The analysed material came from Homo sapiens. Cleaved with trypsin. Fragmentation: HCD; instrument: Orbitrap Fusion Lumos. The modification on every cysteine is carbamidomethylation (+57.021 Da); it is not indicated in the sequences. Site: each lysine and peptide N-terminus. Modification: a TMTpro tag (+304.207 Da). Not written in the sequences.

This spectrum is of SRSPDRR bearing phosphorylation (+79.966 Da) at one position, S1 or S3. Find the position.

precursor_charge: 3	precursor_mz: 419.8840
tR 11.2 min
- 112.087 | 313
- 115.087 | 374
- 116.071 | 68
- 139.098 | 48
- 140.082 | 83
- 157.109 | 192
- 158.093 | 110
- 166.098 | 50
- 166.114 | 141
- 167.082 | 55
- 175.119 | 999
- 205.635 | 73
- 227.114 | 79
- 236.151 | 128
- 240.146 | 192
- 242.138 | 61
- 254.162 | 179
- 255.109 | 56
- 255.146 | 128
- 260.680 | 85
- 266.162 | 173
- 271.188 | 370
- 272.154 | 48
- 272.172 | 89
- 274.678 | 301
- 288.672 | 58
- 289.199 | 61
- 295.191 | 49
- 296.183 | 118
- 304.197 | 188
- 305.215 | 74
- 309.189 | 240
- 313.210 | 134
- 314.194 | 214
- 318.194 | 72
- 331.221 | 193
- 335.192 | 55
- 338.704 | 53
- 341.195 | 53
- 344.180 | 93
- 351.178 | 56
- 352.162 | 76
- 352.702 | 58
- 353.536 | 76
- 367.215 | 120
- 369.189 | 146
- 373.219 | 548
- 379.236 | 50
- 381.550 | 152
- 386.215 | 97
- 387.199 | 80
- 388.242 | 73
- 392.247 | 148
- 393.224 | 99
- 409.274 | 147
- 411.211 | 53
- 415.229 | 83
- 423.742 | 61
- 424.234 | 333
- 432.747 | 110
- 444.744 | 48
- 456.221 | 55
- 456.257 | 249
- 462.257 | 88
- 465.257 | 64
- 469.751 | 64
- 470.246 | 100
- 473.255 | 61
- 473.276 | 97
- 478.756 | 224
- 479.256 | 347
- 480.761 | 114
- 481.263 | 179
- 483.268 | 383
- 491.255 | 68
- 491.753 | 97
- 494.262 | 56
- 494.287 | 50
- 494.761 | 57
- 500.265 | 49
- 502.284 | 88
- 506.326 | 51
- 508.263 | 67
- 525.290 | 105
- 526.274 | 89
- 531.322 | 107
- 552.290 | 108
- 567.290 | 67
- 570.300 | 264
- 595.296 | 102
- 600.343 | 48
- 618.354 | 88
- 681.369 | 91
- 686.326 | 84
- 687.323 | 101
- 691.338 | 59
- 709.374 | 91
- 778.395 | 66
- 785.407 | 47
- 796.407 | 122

So it is S3: SRS(ph)PDRR. The fragment evidence, b2 2+ at 274.678 and b1 at 392.247, agrees with S3 but not with S1.

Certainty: confident
Matched peaks: y1 = 175.119, immonium R-NH3 = 112.087, b2 2+ = 274.678, b3-H3PO4 2+ = 309.189, y2-NH3 = 314.194, y2 = 331.221, y1-H2O = 157.109, b2-NH3 2+ = 266.162, b1 = 392.247, internal-PDR = 369.189, y2 2+ = 166.114, y2-H2O = 313.210, y1-NH3 = 158.093, b2-NH3 = 531.322, y4-H2O = 525.290, y4-NH3 = 526.274, b5-H3PO4 2+ = 415.229, intact tag = 305.215, y4 2+ = 272.154